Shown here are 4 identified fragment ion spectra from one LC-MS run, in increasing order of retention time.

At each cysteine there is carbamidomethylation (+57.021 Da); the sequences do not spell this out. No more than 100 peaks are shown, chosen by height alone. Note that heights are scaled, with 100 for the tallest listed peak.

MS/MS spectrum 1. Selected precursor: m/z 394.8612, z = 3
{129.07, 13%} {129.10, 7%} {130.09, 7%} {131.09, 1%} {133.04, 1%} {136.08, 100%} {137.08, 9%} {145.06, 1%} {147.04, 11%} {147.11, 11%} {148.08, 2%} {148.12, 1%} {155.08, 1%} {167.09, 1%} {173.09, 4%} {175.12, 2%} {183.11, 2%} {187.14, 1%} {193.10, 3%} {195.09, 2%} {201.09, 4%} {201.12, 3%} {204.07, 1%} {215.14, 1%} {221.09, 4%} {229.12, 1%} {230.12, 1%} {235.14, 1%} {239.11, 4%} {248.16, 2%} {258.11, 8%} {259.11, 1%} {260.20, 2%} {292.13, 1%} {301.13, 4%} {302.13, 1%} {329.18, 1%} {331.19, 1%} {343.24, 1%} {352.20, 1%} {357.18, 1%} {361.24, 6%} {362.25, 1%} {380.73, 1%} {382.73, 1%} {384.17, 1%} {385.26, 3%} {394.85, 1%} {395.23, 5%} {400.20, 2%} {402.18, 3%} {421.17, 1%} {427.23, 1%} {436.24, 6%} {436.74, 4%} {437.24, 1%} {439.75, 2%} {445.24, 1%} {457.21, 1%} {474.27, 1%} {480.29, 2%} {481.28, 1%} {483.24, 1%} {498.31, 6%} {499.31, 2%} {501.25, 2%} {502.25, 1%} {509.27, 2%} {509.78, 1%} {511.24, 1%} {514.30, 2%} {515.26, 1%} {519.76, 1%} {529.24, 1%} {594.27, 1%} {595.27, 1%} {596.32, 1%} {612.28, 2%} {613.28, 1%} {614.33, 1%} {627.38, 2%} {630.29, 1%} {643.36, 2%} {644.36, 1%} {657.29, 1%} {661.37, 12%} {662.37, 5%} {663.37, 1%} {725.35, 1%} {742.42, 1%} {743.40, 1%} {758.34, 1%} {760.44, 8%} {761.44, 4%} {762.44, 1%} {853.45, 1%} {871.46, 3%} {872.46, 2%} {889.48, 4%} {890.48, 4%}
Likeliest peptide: GSCGGHLEPLR
Probability: 90%
Fragment annotation: y1 = 175.12 | y3 = 385.26 | y4 = 514.30 | y5 = 627.38 | y6^2 = 382.73 | y8^2 = 439.75 | y9^2 = 519.76 | b2 = 145.06 | Imm-C(cam) = 133.04
Looks chimeric with: YGAEVYHTLK, 3+, precursor 394.21. Ions: y1 = 147.11 | b2 = 221.09 | y2 = 260.20 | y3 = 361.24 | y4 = 498.31 | y5 = 661.37 | y6 = 760.44 | y7 = 889.48

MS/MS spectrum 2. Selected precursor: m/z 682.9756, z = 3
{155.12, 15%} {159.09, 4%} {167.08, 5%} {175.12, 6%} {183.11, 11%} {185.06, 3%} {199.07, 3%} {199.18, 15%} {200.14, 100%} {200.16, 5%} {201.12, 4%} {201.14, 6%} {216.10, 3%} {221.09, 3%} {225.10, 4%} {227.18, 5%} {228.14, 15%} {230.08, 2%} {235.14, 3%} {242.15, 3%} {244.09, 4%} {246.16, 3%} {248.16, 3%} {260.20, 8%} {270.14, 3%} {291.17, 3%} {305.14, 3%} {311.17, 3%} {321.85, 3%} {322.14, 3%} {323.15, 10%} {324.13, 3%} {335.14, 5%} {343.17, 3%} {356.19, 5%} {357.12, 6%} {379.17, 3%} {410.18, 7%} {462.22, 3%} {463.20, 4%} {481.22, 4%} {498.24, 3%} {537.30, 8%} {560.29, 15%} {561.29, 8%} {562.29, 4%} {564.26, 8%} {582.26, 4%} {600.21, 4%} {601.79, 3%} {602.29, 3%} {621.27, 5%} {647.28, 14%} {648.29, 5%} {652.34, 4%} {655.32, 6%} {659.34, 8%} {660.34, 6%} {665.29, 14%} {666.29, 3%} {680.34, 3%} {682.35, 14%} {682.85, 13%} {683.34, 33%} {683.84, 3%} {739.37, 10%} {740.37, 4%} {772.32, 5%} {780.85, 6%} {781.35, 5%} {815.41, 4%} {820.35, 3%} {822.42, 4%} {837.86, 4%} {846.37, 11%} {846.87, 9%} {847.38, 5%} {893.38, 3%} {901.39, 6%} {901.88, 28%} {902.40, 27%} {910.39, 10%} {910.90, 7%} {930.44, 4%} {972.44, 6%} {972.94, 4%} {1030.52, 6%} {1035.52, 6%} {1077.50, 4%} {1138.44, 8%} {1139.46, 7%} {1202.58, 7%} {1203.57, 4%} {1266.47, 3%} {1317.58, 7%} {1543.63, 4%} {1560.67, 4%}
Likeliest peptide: NIQMNEDGDKYSDNYIK
Probability: 99%
Fragment annotation: y2 = 260.20 | y4 = 537.30 | y5 = 652.34 | y6 = 739.37 | y8 = 1030.52 | y10 = 1202.58 | y10^2 = 601.79 | y11 = 1317.58 | y13 = 1560.67 | y13^2 = 780.85 | y14^2 = 846.37 | y15^2 = 910.39 | b2 = 228.14 | b3 = 356.19 | y13-NH3 = 1543.63 | y13-NH3^2 = 772.32 | y14-NH3^2 = 837.86 | y15-H2O^2 = 901.39 | y15-NH3^2 = 901.88 | a2 = 200.14 | int. NE-CO = 216.10 | int. IQ = 242.15 | int. NE = 244.09 | a2 13C = 201.14 | y6 13C = 740.37 | y13^2 13C = 781.35 | y15^2 13C = 910.90 | y10 13C = 1203.57

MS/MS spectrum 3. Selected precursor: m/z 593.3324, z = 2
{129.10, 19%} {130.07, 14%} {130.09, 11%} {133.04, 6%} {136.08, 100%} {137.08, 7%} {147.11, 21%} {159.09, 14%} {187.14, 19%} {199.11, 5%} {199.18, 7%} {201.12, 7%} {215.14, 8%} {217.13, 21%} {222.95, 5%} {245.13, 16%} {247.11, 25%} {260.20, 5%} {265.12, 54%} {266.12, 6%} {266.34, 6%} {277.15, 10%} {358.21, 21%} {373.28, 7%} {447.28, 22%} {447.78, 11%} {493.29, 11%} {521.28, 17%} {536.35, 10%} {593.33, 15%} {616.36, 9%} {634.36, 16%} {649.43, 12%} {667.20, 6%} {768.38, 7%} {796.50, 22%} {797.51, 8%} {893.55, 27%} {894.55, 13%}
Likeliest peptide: EYPFLYILK
Probability: 99%
Fragment annotation: y1 = 147.11 | y2 = 260.20 | y3 = 373.28 | y4 = 536.35 | y5 = 649.43 | y6 = 796.50 | y7 = 893.55 | y7^2 = 447.28 | y1-H2O = 129.10 | y1-NH3 = 130.09 | a2 = 265.12 | prec^2 = 593.33 | int. PF-CO = 217.13 | int. PF = 245.13 | int. LY = 277.15 | int. PFL = 358.21 | int. YPFL = 521.28 | int. PFLYI = 634.36 | Imm-Y = 136.08 | Imm-Y 13C = 137.08 | a2 13C = 266.12 | y7^2 13C = 447.78 | y7 13C = 894.55

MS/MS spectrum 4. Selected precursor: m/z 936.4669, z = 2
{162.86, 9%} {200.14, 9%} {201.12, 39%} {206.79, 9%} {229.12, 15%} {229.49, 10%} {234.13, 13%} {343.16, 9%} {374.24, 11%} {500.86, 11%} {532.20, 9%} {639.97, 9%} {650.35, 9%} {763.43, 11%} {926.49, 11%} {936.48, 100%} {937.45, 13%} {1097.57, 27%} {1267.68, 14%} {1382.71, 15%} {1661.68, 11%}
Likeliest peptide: DLNFDGLGNYLFENLK
Probability: 99%
Fragment annotation: y3 = 374.24 | y5 = 650.35 | y6 = 763.43 | y7 = 926.49 | y9 = 1097.57 | y11 = 1267.68 | y12 = 1382.71 | b2 = 229.12 | b3 = 343.16 | a2 = 201.12

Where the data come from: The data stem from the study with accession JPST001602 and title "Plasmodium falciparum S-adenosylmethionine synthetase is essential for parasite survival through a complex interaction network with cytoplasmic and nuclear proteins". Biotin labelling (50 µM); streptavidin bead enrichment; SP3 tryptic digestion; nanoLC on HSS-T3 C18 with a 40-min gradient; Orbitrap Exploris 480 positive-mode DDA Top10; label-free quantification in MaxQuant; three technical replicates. Protease: trypsin. The peptide ions were fragmented by HCD.